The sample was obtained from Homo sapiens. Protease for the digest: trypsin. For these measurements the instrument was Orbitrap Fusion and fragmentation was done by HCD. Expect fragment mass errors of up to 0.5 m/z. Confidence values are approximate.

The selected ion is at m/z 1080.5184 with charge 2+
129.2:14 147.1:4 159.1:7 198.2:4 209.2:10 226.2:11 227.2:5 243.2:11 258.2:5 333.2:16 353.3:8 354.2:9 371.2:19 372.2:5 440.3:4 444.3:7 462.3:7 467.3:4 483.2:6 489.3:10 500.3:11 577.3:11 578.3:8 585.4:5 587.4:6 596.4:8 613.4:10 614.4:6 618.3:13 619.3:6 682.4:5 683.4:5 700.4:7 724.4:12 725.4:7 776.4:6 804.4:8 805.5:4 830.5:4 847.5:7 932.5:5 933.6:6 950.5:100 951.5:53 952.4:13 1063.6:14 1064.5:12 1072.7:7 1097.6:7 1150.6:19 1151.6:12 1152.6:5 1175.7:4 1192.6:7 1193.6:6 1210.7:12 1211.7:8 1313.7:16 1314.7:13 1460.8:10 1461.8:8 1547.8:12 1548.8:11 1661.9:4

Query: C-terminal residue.
It is lysine (K).

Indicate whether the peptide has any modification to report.
No, none to report.

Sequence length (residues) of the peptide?
It contains 17 residues.

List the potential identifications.
NKQELSFYSIPEFDEWK
Match probability: 99%

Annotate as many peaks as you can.
129.2 y1-H2O, 147.1 y1, 159.1 immonium W, 226.2 b2-NH3, 243.2 b2, 333.2 y2, 353.3 b3-H2O, 354.2 b3-NH3, 371.2 b3, 372.2 b3 13C, 444.3 y3-H2O, 462.3 y3, 483.2 b4-NH3, 500.3 b4, 577.3 y4, 585.4 a5, 596.4 b5-NH3, 613.4 b5, 682.4 b6-H2O, 683.4 b6-NH3, 700.4 b6, 724.4 y5, 725.4 y5 13C, 830.5 b7-NH3, 847.5 b7, 932.5 y7-H2O, 933.6 y7-NH3, 950.5 y7, 951.5 y7 13C, 1063.6 y8, 1097.6 b9, 1150.6 y9, 1151.6 y9 13C, 1192.6 b10-H2O, 1210.7 b10, 1211.7 b10 13C, 1313.7 y10, 1314.7 y10 13C, 1460.8 y11, 1461.8 y11 13C, 1547.8 y12, 1548.8 y12 13C

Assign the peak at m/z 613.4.
The identity of the m/z 613.4 peak is b5: the first 5 residues (NKQEL), charge 1+.

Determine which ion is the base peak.
The peak at m/z 950.5 is assigned to y7, which represents the last 7 residues (PEFDEWK), charge 1+.